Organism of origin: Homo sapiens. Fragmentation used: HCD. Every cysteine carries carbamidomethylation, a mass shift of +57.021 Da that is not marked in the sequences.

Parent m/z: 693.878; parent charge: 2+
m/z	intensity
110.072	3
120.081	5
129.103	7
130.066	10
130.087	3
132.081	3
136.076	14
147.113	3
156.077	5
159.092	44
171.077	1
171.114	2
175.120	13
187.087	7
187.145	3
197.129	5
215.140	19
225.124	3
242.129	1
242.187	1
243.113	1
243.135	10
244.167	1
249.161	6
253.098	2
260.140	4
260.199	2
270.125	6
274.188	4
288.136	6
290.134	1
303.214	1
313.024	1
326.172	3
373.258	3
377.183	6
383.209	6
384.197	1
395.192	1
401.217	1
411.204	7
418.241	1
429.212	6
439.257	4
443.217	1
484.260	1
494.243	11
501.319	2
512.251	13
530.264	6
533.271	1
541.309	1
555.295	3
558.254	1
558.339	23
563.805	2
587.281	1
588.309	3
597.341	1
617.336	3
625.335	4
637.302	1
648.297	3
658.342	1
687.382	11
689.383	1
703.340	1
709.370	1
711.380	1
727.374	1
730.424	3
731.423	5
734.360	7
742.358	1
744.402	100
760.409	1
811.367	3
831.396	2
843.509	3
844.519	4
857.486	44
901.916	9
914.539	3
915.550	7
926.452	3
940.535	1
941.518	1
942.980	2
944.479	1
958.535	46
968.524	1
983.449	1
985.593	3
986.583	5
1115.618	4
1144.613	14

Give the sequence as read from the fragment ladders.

The precursor has m/z 693.878 and charge 2+, which gives a neutral mass of 1385.741 Da.

y ladder from the C-terminus, baseline water + proton = 19.018:
y1 175.120: +156.102 = R
y2 274.188: +99.068 = V
y3 373.258: +99.070 = V
y4 501.319: +128.061 = Q
y5 558.339: +57.020 = G
y6 687.382: +129.043 = E
y7 744.402: +57.020 = G
y8 857.486: +113.084 = L/I
y9 958.535: +101.049 = T
y10 1144.613: +186.078 = W
What is left from the last y ion to MH+: 242.14 = tentatively E + L/I, or K + N, order unknown

b-ion series, N-terminus onward, starting at 1.007 (a proton):
b2 243.135: +242.128 = tentatively E + L/I, or K + N, order unknown
b3 429.212: +186.077 = W
b4 530.264: +101.052 = T

Reading, N- to C-terminus: {242.128}WTLGEGQVVR (unresolved stretches are given as masses). Leu and Ile weigh the same, so both are written L.

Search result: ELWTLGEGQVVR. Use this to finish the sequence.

- EL: calculated 242.127, observed 242.128
Its calculated mass is 1385.730 Da, and the precursor gives 1385.741.

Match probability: 99%
Ions assigned:
y1 175.120
y2 274.188
y3 373.258
y4 501.319
y5 558.339
y6 687.382
y7 744.402
y8 857.486
y9 958.535
y10 1144.613
b2 243.135
b3 429.212
b4 530.264
y5-NH3 541.309
y7-NH3 727.374
y9-H2O 940.535
y9-NH3 941.518
y10-H2O²⁺ 563.805
b2-H2O 225.124
b3-H2O 411.204
b4-H2O 512.251
b5-H2O 625.335
a2 215.140
a3 401.217
internal-LG 171.114
internal-WT-CO 260.140
internal-WT-H2O 270.125
internal-WT 288.136
imm W 159.092